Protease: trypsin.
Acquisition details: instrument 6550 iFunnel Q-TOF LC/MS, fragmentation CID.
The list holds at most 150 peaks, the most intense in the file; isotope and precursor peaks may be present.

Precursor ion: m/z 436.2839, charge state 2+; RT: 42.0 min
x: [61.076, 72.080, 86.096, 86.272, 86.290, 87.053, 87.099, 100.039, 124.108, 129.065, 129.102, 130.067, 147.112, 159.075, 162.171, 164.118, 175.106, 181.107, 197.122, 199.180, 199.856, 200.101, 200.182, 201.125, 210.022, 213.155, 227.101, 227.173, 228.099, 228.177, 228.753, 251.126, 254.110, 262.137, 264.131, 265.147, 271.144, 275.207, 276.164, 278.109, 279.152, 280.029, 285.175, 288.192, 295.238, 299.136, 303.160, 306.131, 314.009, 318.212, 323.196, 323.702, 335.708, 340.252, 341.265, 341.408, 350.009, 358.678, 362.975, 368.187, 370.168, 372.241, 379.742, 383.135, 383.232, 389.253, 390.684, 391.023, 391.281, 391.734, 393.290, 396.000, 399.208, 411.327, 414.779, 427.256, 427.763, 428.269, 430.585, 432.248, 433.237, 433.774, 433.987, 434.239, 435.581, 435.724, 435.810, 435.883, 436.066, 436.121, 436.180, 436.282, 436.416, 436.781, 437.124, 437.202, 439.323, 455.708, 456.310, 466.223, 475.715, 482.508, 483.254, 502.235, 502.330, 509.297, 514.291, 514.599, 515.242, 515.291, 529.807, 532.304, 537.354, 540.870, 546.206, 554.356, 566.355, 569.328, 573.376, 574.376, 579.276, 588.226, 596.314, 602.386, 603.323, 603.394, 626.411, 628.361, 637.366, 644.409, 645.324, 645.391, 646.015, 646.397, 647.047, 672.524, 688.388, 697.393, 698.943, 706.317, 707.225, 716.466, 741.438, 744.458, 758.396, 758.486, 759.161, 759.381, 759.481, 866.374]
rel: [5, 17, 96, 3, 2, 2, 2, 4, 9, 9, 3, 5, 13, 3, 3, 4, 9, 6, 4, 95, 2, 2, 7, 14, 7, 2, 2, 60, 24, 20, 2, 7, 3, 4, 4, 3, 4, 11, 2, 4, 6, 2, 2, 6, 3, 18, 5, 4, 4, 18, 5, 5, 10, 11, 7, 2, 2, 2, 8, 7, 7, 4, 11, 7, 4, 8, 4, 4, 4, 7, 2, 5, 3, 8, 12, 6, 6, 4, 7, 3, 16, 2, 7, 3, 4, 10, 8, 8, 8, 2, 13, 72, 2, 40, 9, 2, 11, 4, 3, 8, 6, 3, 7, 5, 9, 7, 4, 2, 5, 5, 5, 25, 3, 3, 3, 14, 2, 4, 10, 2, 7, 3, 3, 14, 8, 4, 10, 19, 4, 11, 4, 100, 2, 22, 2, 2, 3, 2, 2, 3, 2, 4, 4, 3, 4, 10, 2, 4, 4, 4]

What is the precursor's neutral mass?
A neutral mass of 870.553 Da follows from (m/z − 1.00728) × 2.

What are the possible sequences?
LLLVDK[Carbamyl]K [probable, 90%]

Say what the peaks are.
645.391 is y5; 86.096 is immonium L/I; 199.180 is a2; 436.282 is parent²⁺; 227.173 is b2; 436.781 is parent²⁺ isotope; 532.304 is y4; 646.397 is y5 isotope; 228.177 is b2 isotope; 628.361 is y5-NH3; 318.212 is y2; 72.080 is immonium V; 433.237 is y3; 554.356 is b5; 147.112 is y1; 340.252 is b3; 439.323 is b4; 379.742 is y6²⁺; 758.486 is y6; 411.327 is a4; 200.182 is a2 isotope; 427.763 is parent-NH3²⁺; 515.291 is y4-NH3; 323.196 is y5²⁺; 428.269 is parent-NH3²⁺ isotope; 741.438 is y6-NH3; 514.291 is y4-H2O; 434.239 is y3 isotope; 129.102 is y1-H2O

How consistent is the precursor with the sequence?
We calculate m/z 436.2842, so the error is -0.7 ppm.

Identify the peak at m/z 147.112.
m/z 147.112 = y1; the last residue (K), charge 1+.

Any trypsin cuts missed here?
There are none.

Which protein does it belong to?
RuBisCO large subunit-binding protein subunit beta (L484_002945, W9QWD3, Morus notabilis), residues 277 to 283; the same sequence is also encoded elsewhere (other genes: 3).